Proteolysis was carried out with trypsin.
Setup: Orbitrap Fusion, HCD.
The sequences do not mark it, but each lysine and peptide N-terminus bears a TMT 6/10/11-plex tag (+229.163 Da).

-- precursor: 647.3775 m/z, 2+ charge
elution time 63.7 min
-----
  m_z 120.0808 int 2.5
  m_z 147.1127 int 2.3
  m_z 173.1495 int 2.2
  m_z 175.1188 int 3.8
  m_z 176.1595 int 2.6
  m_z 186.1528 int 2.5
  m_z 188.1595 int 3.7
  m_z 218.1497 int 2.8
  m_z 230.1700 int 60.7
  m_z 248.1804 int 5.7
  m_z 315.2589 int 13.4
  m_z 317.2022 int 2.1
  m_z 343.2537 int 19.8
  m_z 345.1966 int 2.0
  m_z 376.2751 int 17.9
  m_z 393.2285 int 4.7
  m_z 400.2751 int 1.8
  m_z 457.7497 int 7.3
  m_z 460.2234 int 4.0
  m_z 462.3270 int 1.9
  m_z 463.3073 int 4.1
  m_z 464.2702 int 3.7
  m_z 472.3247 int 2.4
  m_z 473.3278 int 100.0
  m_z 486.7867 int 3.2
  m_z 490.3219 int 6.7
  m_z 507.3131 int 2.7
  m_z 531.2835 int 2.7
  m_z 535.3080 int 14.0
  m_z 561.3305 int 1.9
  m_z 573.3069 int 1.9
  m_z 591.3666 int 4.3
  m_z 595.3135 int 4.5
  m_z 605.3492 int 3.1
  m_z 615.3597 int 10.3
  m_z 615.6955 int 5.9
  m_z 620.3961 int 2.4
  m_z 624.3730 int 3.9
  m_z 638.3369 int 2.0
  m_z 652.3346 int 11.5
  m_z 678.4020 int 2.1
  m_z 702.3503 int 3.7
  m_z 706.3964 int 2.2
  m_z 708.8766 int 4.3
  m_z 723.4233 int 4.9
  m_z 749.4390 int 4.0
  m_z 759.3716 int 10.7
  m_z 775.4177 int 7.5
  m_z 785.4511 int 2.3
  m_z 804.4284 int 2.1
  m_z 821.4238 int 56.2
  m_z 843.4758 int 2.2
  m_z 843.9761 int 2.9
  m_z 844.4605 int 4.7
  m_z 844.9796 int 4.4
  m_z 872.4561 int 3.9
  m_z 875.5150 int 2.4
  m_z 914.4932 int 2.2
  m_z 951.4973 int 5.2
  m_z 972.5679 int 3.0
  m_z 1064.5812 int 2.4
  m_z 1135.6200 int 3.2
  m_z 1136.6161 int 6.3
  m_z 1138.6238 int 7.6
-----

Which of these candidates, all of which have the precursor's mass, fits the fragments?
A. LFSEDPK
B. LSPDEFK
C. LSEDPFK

A
b and y ions matched in the spectrum: 8 for A, 3 for B and 4 for C.

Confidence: probable, 90%
Interpreted peaks: F immonium 120.08, intact tag 230.17, a1 315.26, b1 343.25, y1 376.28, a2 462.33, y2 473.33, b2 490.32, a4 678.40, b4 706.40, y5 804.43, b5 821.42, y6 951.50